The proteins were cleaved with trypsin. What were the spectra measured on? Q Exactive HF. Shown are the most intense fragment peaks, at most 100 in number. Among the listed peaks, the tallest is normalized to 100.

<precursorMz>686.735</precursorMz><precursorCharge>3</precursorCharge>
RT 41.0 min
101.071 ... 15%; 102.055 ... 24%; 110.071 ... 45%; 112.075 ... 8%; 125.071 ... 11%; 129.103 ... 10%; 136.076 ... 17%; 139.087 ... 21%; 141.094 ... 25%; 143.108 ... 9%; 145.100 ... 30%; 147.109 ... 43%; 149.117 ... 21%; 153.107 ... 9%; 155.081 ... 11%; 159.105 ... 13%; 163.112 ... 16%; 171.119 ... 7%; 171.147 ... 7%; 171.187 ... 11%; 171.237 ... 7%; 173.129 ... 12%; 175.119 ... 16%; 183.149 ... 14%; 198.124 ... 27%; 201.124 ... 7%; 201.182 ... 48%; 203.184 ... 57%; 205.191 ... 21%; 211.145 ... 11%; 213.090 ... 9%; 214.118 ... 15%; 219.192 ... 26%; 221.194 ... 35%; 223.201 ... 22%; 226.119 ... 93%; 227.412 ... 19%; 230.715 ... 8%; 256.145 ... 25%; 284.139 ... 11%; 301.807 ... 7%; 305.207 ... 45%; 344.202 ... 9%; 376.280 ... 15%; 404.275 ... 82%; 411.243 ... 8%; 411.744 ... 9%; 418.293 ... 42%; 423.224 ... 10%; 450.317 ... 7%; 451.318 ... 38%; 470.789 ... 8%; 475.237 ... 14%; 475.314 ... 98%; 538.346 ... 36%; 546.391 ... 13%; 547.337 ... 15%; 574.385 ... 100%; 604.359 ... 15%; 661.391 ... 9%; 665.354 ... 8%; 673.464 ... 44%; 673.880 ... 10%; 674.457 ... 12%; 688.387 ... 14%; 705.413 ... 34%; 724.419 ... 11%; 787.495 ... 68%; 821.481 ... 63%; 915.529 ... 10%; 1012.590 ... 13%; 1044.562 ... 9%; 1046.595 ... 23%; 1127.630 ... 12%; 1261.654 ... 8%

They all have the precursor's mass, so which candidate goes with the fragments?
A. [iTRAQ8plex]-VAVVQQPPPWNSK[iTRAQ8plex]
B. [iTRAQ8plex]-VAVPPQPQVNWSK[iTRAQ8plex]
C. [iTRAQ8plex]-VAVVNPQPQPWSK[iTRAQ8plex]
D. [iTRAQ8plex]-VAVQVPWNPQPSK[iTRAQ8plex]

C, sequence [iTRAQ8plex]-VAVVNPQPQPWSK[iTRAQ8plex]. Matches (b and y ions) = 6 for A, 6 for B, 12 for C and 5 for D.

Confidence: 99%
Annotated peaks: 451.32 (y1); 538.35 (y2); 724.42 (y3); 821.48 (y4); 411.24 (y4^2); 1046.60 (y6); 404.28 (b1); 475.31 (b2); 574.39 (b3); 673.46 (b4); 787.50 (b5); 1012.59 (b7); 376.28 (a1); 546.39 (a3); 101.07 (Q immonium)